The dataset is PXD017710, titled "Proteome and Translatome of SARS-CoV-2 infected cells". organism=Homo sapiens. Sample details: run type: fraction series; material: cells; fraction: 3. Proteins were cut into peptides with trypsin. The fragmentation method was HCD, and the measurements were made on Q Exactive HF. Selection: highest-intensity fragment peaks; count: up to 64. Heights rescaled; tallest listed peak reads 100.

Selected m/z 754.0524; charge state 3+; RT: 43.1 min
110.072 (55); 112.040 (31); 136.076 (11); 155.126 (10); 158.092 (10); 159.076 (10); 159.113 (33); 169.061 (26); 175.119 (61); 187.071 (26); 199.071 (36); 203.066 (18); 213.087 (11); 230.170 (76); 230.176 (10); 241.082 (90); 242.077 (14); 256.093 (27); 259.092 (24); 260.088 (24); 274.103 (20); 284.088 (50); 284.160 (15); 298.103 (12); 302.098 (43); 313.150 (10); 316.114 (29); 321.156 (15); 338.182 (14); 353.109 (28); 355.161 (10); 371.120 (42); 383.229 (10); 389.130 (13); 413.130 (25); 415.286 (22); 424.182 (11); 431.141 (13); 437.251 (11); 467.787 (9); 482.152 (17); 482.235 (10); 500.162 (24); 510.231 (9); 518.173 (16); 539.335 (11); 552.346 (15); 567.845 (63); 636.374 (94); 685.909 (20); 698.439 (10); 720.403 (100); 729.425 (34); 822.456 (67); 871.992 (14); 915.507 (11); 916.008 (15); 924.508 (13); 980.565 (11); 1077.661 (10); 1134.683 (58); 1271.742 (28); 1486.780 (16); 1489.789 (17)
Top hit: [Acetyl]-SEGDSVGESVHGK[TMT6plex]PSVVYR 0.99
Precursor mass error: +0.9 ppm
Bonds covered: 14 of 18
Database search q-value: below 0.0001
Protein match: Protein RER1 (RER1, O15258)
Residues: 2-20
Taxon: Homo sapiens
Residues the ladder does not order: S1-E2, G7-E8, P14-V16
Assigned peaks:
110.072 (55) immonium H; 112.040 (31) ?; 136.076 (11) immonium Y; 155.126 (10) ?; 158.092 (10) y1-NH3; 159.076 (10) int(EG-CO); 159.113 (33) ?; 169.061 (26) int(EG-H2O); 175.119 (61) y1; 187.071 (26) int(EG); 199.071 (36) ?; 203.066 (18) int(DS); 213.087 (11) ?; 230.170 (76) intact tag; 230.176 (10) ?; 241.082 (90) b2-H2O; 242.077 (14) int(GDS-H2O); 256.093 (27) int(GES-H2O); 259.092 (24) b2; 260.088 (24) int(GDS); 274.103 (20) int(GES); 284.088 (50) int(EGD-H2O); 284.160 (15) int(PSV); 298.103 (12) b3-H2O; 302.098 (43) int(EGD); 313.150 (10) ?; 316.114 (29) b3; 321.156 (15) y2-NH3; 338.182 (14) y2; 353.109 (28) ?; 355.161 (10) ?; 371.120 (42) ?; 383.229 (10) int(PSVV); 389.130 (13) int(EGDS); 413.130 (25) b4-H2O; 415.286 (22) int(GK[TMT6plex]); 424.182 (11) ?; 431.141 (13) b4; 437.251 (11) y3; 467.787 (9) ?; 482.152 (17) ?; 482.235 (10) ?; 500.162 (24) b5-H2O; 510.231 (9) ?; 518.173 (16) b5; 539.335 (11) y7^2; 552.346 (15) int(HGK[TMT6plex]); 567.845 (63) y8^2; 636.374 (94) y9^2; 685.909 (20) y10^2; 698.439 (10) ?; 720.403 (100) y6; 729.425 (34) y11^2; 822.456 (67) y13^2; 871.992 (14) y14^2; 915.507 (11) y15^2; 916.008 (15) y15^2 13C; 924.508 (13) ?; 980.565 (11) ?; 1077.661 (10) y7; 1134.683 (58) y8; 1271.742 (28) y9; 1486.780 (16) ?; 1489.789 (17) ?